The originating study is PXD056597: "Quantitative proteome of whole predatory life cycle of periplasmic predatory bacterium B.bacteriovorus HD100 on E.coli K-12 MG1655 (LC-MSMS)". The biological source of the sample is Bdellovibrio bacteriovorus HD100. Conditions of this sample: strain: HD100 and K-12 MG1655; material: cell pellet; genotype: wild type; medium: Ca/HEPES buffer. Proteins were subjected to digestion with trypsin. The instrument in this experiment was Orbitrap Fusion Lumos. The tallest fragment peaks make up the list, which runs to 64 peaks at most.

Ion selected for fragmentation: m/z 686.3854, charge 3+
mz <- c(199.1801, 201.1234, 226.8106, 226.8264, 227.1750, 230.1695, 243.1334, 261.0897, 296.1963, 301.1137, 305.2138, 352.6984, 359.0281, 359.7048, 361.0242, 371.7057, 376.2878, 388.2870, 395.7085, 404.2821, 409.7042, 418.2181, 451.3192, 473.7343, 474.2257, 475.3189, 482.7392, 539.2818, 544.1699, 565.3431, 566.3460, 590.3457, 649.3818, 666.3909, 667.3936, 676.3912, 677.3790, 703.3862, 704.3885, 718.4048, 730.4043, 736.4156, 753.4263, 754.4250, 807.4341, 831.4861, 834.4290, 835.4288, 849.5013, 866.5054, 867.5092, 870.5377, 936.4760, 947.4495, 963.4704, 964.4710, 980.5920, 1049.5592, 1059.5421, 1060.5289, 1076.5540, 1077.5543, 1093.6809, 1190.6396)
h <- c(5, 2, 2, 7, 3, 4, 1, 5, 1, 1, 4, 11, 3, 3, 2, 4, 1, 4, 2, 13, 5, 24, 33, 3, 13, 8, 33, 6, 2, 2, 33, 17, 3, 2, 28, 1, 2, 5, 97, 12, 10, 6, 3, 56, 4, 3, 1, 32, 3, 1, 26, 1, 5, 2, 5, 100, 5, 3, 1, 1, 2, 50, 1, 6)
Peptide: [TMTpro]-VADNMELILSTDK[TMTpro] [99%]
Modifications: a TMTpro tag on the N-terminus and a TMTpro tag on K13; Elemental formula: C77[13C]14H155N17[15N]4O29S; Calculated mass: 2056.1371 Da; Explained intensity: 76%; Bond coverage: 12 of 12; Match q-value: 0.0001; Observed mass: 2056.134 Da; Stretches of unproven order: none
Annotated peaks:
b6	964.4710
b4	704.3885
y4	754.4250
b7	1077.5543
y2	566.3460
y1	451.3192
b5	835.4288
y3	667.3936
y5	867.5092
b3	590.3457
b1	404.2821
b2	475.3189
b8	1190.6396
y4-H2O	736.4156
a6	936.4760
internal ME	261.0897
internal LI-CO	199.1801
y6	980.5920
intact tag	305.2138
a5	807.4341
a7	1049.5592
y3-H2O	649.3818
y5-H2O	849.5013
internal LI	227.1750
internal LS	201.1234
b6-NH3	947.4495
y9^2	677.3790
internal ADN	301.1137
b7-NH3	1060.5289
a1	376.2878
b7-H2O	1059.5421
a4	676.3912
internal EL	243.1334
y7	1093.6809